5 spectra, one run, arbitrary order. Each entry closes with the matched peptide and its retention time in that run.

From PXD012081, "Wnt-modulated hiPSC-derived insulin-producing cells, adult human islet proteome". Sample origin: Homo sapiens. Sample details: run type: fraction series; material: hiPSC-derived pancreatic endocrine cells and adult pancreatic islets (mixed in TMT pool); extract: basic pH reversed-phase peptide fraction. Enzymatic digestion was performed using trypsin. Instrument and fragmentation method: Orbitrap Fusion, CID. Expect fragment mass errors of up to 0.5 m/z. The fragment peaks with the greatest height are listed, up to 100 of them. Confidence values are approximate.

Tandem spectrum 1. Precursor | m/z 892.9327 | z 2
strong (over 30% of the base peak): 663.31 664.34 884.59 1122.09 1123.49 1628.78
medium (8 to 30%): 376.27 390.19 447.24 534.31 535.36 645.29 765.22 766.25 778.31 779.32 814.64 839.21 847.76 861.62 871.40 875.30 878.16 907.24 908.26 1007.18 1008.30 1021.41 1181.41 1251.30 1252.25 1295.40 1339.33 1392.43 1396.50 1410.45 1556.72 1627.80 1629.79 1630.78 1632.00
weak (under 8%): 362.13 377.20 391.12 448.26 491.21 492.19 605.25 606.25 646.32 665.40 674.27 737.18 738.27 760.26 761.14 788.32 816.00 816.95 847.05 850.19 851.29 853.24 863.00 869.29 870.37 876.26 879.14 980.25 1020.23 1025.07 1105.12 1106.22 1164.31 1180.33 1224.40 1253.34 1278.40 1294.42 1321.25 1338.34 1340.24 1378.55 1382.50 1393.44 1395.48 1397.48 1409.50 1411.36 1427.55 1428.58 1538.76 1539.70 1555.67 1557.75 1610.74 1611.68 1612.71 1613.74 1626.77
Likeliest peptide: [+229.1629]-C[+57.0215]TNC[+57.0215]LEDESAK[+229.1629] 99%
Ion assignments:
362.13 → a1
376.27 → y1
377.20 → y1 13C
390.19 → b1
391.12 → b1 13C
447.24 → y2
491.21 → b2
492.19 → b2 13C
534.31 → y3
535.36 → y3 13C
605.25 → b3
645.29 → y4-H2O
663.31 → y4
664.34 → y4 13C
737.18 → a4
760.26 → y5-H2O
765.22 → b4
778.31 → y5
878.16 → b5
879.14 → b5 13C
907.24 → y6
1007.18 → b6
1251.30 → b8
1294.42 → y9
1338.34 → b9
1378.55 → y10-NH3
1392.43 → b10-NH3
1393.44 → b10-NH3 13C
1395.48 → y10
1409.50 → b10
RT (min): 34.2

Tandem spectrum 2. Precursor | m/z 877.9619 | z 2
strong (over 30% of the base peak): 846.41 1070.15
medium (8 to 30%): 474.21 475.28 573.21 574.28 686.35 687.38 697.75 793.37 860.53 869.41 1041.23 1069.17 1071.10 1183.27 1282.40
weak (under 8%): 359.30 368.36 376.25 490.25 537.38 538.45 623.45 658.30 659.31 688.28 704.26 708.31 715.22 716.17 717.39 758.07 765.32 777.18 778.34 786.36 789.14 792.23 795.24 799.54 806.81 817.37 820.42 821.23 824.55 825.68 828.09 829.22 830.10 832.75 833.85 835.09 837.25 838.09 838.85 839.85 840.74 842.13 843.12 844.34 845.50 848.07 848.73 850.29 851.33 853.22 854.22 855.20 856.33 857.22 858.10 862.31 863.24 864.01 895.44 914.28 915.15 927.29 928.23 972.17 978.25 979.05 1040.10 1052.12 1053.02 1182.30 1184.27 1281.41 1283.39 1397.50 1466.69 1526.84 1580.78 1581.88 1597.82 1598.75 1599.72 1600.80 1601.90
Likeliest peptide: [+229.1629]-EDVIPSGIPQAEDR 99%
Ion assignments:
359.30 → b1
474.21 → b2
475.28 → b2 13C
573.21 → b3
574.28 → b3 13C
658.30 → a4
686.35 → b4
687.38 → b4 13C
715.22 → y6
1069.17 → y10
1580.78 → b13
RT (min): 86.4

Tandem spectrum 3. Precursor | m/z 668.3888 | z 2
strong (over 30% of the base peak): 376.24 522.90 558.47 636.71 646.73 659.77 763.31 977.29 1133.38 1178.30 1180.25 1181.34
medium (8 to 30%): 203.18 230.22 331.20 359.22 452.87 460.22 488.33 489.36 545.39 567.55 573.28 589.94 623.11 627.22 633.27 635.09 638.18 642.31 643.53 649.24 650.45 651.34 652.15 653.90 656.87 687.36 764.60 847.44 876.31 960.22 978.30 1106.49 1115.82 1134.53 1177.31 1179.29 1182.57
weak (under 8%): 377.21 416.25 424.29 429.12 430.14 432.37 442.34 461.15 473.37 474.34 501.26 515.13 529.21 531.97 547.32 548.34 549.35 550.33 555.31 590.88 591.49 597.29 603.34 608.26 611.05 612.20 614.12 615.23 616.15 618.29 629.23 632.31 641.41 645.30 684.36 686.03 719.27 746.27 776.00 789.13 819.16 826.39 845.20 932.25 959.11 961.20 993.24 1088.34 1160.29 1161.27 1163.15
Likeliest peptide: [+229.1629]-ETINC[+57.0215]LK[+229.1629] 99%
Ion assignments:
331.20 → a1
359.22 → b1 or y1-NH3
376.24 → y1
377.21 → y1 13C
460.22 → b2
461.15 → b2 13C
545.39 → a3
555.31 → b3-H2O
573.28 → b3
632.31 → y3-NH3
649.24 → y3
659.77 → parent-H2O(2+)
687.36 → b4
746.27 → y4-NH3
763.31 → y4
847.44 → b5
876.31 → y5
960.22 → b6
961.20 → b6 13C
977.29 → y6
978.30 → y6 13C
RT (min): 53.3

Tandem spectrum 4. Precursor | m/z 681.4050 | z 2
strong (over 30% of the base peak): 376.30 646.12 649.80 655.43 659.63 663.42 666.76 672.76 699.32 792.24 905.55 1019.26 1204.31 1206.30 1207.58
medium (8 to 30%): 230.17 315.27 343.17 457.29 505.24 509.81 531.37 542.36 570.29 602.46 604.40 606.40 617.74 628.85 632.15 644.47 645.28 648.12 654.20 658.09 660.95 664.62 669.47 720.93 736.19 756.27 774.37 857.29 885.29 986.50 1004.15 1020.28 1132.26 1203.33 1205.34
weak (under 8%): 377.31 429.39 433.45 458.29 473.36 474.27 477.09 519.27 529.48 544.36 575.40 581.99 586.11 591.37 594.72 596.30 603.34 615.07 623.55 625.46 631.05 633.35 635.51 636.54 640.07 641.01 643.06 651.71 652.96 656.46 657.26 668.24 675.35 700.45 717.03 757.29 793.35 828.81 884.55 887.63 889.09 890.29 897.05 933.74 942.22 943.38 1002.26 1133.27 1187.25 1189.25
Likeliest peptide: [+229.1629]-LNIEGTEK[+229.1629] 99%
Ion assignments:
315.27 → a1
343.17 → b1
376.30 → y1
377.31 → y1 13C
457.29 → b2
458.29 → b2 13C
505.24 → y2
542.36 → a3
570.29 → b3
606.40 → y3
663.42 → y4
672.76 → parent-H2O(2+)
699.32 → b4
700.45 → b4 13C
756.27 → b5
757.29 → b5 13C
774.37 → y5-H2O
792.24 → y5
793.35 → y5 13C
857.29 → b6
905.55 → y6
986.50 → b7
1019.26 → y7
1020.28 → y7 13C
RT (min): 62.4

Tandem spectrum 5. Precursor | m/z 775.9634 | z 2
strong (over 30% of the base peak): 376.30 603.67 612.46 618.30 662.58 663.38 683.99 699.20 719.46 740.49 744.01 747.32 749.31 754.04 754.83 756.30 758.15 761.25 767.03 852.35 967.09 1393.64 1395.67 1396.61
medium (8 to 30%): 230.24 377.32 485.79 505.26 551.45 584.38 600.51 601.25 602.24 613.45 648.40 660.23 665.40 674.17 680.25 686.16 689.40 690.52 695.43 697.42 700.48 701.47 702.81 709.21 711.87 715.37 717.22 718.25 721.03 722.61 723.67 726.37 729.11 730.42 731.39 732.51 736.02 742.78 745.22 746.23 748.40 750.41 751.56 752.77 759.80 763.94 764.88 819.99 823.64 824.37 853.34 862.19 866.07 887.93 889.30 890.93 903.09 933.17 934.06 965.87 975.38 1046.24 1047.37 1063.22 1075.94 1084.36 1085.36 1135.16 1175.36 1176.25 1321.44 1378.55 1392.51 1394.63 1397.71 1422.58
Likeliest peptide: [+42.0106]-ALK[+229.1629]DYALEK[+229.1629] 99%
Ion assignments:
376.30 → y1
377.32 → y1 13C
505.26 → y2
584.38 → b3
601.25 → y3-NH3
618.30 → y3
689.40 → y4
699.20 → b4
719.46 → y8(2+)
767.03 → parent-H2O(2+)
852.35 → y5
853.34 → y5 13C
862.19 → b5
967.09 → y6
1175.36 → b8
1176.25 → b8 13C
RT (min): 106.0